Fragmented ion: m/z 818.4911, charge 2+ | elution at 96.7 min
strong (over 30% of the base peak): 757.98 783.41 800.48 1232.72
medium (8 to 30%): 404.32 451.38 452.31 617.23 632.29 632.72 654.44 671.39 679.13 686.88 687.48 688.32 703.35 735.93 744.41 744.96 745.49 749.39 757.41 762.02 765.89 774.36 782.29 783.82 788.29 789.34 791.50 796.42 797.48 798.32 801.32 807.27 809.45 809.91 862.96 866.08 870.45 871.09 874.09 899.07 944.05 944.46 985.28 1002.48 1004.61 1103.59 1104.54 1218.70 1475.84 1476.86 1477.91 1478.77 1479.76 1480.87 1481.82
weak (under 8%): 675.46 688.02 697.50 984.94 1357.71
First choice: [TMTpro]-VEVGYVLGGLGLR
Assignment confidence: 90%
Formula: C69[13C]7H127N17[15N]2O20
Monoisotopic mass: 1634.9680 Da
Share of listed intensity explained: 12%
Protein: histidine kinase (KY5_4261, A0A291QC45)
Protein positions: 374-386
Measured neutral mass: 1634.968 Da
Residues whose order the peaks leave open: E2-V3, G4-R13
Fragment annotation:
404.32	b(1)
632.29	b(3)
671.39	b(4)-H2O
809.45	parent-H2O²⁺
1004.61	y(10)
1103.59	y(11) or b(8)-H2O
1232.72	y(12)

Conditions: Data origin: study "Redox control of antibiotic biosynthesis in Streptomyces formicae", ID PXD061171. This sample is of Streptomyces formicae origin. The sample: material: whole-cell biomass; medium: SFM agar; time: 5 days growth. Enzyme: trypsin. Fragmentation was carried out by CID, with Orbitrap Eclipse as the instrument. The fragment scans are low resolution (about ±0.5 m/z).